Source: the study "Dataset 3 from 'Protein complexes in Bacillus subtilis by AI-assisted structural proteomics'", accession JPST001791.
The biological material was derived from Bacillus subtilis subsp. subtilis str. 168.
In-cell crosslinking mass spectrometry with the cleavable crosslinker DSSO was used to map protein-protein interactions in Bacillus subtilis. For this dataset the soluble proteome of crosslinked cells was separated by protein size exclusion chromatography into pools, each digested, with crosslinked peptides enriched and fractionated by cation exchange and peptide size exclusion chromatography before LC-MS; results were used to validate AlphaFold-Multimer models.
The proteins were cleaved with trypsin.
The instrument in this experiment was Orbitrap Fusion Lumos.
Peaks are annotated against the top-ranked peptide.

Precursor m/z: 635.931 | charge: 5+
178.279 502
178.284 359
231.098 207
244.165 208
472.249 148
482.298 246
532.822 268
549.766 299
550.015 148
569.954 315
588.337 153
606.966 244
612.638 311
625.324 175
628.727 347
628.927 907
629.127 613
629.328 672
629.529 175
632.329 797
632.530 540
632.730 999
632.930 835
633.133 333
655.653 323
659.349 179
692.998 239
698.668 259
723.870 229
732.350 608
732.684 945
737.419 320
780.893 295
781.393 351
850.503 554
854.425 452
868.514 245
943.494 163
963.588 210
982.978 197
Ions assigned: {"632.730": "precursor-NH3^5 isotope", "732.684": "y18+++ isotope", "632.930": "precursor-NH3^5 2nd isotope", "632.329": "precursor-H2O^5", "732.350": "y18+++", "850.503": "b8-H2O+", "632.530": "precursor-NH3^5", "854.425": "y14++", "781.393": "y13++ isotope", "633.133": "precursor-NH3^5 3rd isotope", "655.653": "y16+++", "737.419": "b7-H2O+", "569.954": "y14+++", "612.638": "y15+++", "780.893": "y13++", "532.822": "b10-H2O++", "698.668": "y17+++", "482.298": "b9-H2O++", "868.514": "b8+", "723.870": "y12++", "963.588": "b9-H2O+", "244.165": "y2+", "231.098": "internal TE", "982.978": "y16++", "659.349": "y11++", "943.494": "y8+", "472.249": "y8++"}
Interpretation: EAALKLELLTEEQFNEM(+15.99)VKPEDMVKPK
Reliability: 90%
Other candidates: none found
Modifications: oxidation on M17
Calculated monoisotopic mass: 3174.6192 Da
Bonds covered: 11 of 26
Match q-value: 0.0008
Protein: Fumarate hydratase class II (fumC, P07343)
Protein positions: 435-461
Protein's organism: Bacillus subtilis
Observed mass: 3174.619 Da
Residues whose order the peaks leave open: E1-L8, M17-K19, P20-K25, P26-K27